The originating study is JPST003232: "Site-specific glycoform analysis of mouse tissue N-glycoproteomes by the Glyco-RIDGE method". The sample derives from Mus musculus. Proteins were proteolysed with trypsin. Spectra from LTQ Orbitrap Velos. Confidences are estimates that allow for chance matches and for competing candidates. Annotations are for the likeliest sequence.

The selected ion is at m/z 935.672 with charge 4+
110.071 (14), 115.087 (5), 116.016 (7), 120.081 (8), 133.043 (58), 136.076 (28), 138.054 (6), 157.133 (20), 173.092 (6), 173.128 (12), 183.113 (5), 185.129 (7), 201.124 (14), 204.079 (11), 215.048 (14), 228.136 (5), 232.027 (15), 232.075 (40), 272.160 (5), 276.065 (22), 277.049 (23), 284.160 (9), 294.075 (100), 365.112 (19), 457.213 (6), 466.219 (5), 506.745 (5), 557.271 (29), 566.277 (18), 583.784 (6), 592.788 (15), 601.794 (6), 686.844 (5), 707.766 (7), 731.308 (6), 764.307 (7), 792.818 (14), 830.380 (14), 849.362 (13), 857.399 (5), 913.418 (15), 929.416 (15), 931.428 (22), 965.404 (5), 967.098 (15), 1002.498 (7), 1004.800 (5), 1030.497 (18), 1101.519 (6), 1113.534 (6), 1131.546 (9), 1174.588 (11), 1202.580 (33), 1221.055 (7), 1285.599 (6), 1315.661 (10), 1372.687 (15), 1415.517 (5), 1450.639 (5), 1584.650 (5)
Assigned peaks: 294.075: y2 +C[Carbamidomethyl]D, 365.112: y3 +A, 185.129: b2 +AL, 731.308: b6, 830.380: b7 +V, 931.428: b8 +T, 466.219: b8++, 1030.497: b9 +V, 1131.546: b10 +T, 566.277: b10++, 1202.580: b11 +A, 601.794: b11++, 1315.661: b12 +I, 1372.687: b13 +G, 686.844: b13++, 1101.519: b20++, 967.098: b26+++, 1004.800: b27+++ +L, 276.065: y2-H2O, 913.418: b8-H2O, 457.213: b8-H2O++, 506.745: b9-H2O++, 1113.534: b10-H2O, 557.271: b10-H2O++, 592.788: b11-H2O++, 157.133: a2, 1002.498: a9, 1174.588: a11, 173.092: internal TA, 173.128: internal VT-CO, 183.113: internal VT-H2O, 201.124: internal VT, 204.079: internal AC[Carbamidomethyl]-CO, 228.136: internal NL, 232.075: internal AC[Carbamidomethyl], 272.160: internal VTA, 110.071: imm(H), 120.081: imm(F), 133.043: imm(C(cam)), 136.076: imm(Y)
Assignment: ALC[Carbamidomethyl]DRDVTVTAIGIGDMFHETHESENLYSIAC[Carbamidomethyl]D
Est. probability: 90%
Modifications: carbamidomethylation on C3 and carbamidomethylation on C32
Calculated monoisotopic mass: 3738.6600 Da
Matched intensity: 79%
Cleavages seen: 14 of 32
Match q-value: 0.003
Protein match: Collagen alpha-2(VI) chain (Col6a2, Q02788)
Species: Mus musculus
Termini: one end was not made by the enzyme